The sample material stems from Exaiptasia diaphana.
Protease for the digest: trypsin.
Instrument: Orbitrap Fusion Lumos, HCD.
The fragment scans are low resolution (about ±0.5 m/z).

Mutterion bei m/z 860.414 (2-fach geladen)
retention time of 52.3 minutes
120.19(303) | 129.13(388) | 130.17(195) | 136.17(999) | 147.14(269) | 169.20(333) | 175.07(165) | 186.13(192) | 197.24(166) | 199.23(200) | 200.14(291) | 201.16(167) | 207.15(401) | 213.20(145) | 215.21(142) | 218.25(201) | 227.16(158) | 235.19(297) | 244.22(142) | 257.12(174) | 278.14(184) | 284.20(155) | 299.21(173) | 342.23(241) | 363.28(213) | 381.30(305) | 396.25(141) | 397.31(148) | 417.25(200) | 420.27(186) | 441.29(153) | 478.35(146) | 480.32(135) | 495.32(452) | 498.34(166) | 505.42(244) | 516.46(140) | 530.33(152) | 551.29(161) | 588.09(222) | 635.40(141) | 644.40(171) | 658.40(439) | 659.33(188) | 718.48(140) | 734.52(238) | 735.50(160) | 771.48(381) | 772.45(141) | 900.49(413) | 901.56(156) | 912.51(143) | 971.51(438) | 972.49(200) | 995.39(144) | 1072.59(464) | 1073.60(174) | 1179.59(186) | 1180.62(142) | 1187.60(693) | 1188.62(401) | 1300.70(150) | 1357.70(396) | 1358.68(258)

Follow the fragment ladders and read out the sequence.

The 2+ precursor ion, m/z 860.414, has neutral mass 1718.813 Da.

y series | from C-terminus | start H2O + H+ (19.018):
y1 147.14: +128.12 = K/Q
y2 218.25: +71.11 = A
y3 381.30: +163.05 = Y
y4 495.32: +114.02 = N
y5 658.40: +163.08 = Y
y6 771.48: +113.08 = L/I
y7 900.49: +129.01 = E
y8 971.51: +71.02 = A
y9 1072.59: +101.08 = T
y10 1187.60: +115.01 = D
y11 1300.70: +113.10 = L/I
y12 1357.70: +57.00 = G
Intact peptide (MH+) less the final y ion: 362.12 = an unresolved gap

Take a proton (1.007) as the start and read the b series from the N-terminus:
b2 235.19: +234.18 = a gap, perhaps A + Y, or F + S, or H + P, or M(+15.99) + S
b4 420.27: +185.08 = a gap, perhaps A + N, or G + K/Q

Across the two ladders, b 235.19 to the complement of y 1357.70: 127.94 = K/Q

Result: [gap 234.18](K/Q)GLDTAELYNYA(K/Q), incomplete where a mass is shown. Leu and Ile weigh the same, so both are written L.

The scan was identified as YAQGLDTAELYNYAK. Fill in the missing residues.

234.18: YA, 234.100 by calculation
Total: 1718.815 Da calculated, 1718.813 Da from the precursor.

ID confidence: 99%
Matched peaks: y1-H2O 129.13; y1 147.14; y2-H2O 200.14; a2 207.15; y2 218.25; b2 235.19; b3 or y3-H2O 363.28; y3 381.30; b4 420.27; y4 495.32; a5 505.42; y5 658.40; y5 iso1 659.33; y6 771.48; y6 iso1 772.45; y7 900.49; y7 iso1 901.56; y8 971.51; y8 iso1 972.49; y9 1072.59; y9 iso1 1073.60; y10 1187.60; y10 iso1 1188.62; y11 1300.70; y12 1357.70; y12 iso1 1358.68